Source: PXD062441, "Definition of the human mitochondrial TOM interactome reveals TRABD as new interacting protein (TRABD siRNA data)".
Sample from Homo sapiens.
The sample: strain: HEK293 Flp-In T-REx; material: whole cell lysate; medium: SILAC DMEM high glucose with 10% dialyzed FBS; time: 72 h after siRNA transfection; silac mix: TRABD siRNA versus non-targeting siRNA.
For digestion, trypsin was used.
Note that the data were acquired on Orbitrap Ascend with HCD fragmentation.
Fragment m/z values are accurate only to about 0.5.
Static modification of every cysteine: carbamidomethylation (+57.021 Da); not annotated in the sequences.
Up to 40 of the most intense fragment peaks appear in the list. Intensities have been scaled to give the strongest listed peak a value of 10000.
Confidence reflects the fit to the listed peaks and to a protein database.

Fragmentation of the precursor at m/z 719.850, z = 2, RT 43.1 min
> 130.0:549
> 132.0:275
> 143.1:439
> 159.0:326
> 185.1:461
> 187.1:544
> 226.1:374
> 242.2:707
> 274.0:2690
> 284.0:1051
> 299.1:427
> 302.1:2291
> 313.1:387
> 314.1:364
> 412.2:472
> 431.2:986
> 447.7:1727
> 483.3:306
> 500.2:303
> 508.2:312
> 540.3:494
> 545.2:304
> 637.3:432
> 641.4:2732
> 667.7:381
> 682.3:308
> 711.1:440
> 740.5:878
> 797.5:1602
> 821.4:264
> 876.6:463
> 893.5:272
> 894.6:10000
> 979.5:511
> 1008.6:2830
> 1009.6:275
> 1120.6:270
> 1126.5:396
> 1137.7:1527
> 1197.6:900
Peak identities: 159.0 -> W immonium, 185.1 -> y1, 274.0 -> a2, 284.0 -> b2-H2O, 299.1 -> y2, 302.1 -> b2, 412.2 -> y3, 431.2 -> b3, 447.7 -> y8^2, 540.3 -> y4, 545.2 -> b4, 641.4 -> y5, 682.3 -> b6-NH3, 740.5 -> y6, 797.5 -> y7, 876.6 -> y8-H2O, 894.6 -> y8, 1008.6 -> y9, 1120.6 -> y10-NH3, 1137.7 -> y10
Candidate sequences:
- DWENPGVTQLNR(+10) (0.99)
Formula: C55[13C]6H93N15[15N]4O21; Matched intensity: 79%; Bond coverage: 10 of 11; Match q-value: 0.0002; From protein: Beta-galactosidase (lacZ, P00722); Protein positions: 16-27; Order not fixed by the main ion series: D1-W2